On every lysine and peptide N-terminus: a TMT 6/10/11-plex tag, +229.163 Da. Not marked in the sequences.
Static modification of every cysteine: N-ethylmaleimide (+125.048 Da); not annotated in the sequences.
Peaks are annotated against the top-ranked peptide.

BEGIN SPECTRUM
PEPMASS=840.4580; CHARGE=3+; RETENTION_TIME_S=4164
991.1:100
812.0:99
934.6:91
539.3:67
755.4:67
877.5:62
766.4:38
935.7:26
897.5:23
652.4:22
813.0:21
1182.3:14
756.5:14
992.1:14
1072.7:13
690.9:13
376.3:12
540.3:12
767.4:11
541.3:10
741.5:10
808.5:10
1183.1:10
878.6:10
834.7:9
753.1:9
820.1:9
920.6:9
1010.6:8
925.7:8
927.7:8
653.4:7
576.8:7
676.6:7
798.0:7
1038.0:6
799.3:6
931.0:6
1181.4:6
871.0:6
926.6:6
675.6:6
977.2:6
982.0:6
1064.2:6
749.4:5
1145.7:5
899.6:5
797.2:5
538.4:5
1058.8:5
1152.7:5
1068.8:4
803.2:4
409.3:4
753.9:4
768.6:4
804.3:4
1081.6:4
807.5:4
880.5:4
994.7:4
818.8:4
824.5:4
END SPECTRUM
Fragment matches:
376.3 y(1)
539.3 y(2)
652.4 y(3)
766.4 y(4)
897.5 y(5)
1010.6 y(6)
409.3 b(3)++
1081.6 b(5)
1152.7 b(6)
576.8 b(6)++
690.9 b(7)++
755.4 b(8)++
812.0 b(9)++
877.5 b(10)++
934.6 b(11)++
991.1 b(12)++
1072.7 b(13)++
749.4 y(4)-NH3
880.5 y(5)-NH3
925.7 b(11)-H2O++
834.7 precursor-H2O+++
540.3 y(2) M+1
653.4 y(3) M+1
767.4 y(4) M+1
Candidate: TKEYTACELMNIYK
Match confidence: 99%
Precursor error: +4.0 ppm
Cleavages seen: 10 of 13
From protein: Phenylalanine--tRNA ligase beta subunit (Farsb, Q9WUA2)
Location: 189-202
Species: Mus musculus
Precursor neutral mass: 2518.352 Da

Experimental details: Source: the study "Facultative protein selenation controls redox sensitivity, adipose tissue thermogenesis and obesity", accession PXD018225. The specimen is from Mus musculus. enzyme=trypsin. Instrument = LTQ Orbitrap Velos; fragmentation = CID. The fragment scans are low resolution (about ±0.5 m/z).